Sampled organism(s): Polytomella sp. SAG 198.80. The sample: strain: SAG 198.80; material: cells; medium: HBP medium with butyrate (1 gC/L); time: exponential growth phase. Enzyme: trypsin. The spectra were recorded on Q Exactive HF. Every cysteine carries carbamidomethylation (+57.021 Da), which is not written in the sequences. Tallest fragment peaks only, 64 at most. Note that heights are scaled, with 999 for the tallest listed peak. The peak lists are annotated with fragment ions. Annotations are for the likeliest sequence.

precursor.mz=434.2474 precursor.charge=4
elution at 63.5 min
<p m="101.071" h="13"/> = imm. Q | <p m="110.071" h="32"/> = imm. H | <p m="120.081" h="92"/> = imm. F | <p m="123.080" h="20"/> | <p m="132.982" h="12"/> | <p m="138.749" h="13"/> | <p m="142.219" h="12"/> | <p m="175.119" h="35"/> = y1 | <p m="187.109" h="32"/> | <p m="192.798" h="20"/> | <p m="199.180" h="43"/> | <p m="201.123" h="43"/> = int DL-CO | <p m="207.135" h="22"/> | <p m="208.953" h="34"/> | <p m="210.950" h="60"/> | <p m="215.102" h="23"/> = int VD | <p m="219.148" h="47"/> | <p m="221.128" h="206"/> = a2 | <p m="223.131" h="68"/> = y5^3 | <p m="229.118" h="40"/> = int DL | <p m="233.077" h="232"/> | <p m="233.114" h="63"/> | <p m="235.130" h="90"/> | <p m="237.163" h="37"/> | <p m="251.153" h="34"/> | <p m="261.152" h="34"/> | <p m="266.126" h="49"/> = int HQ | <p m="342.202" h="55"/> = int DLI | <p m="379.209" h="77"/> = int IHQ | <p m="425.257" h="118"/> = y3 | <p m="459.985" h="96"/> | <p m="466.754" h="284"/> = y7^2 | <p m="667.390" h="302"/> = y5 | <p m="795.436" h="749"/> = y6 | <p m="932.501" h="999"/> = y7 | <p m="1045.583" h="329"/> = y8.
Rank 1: TFVDLIIHQIEHLR [90%]
Elemental formula: C80H128N22O21 | Theoretical neutral mass: 1732.9624 Da | Mass error: -1.1 ppm | Share of listed intensity explained: 80% | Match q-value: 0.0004 | Source protein: UTP--glucose-1-phosphate uridylyltransferase (PPAR00522_LOCUS8569, A0A7S0UYF8) | Precursor neutral mass: 1732.960 Da | Order not shown by the fragments: T1-I6, I10-E11, H12-L13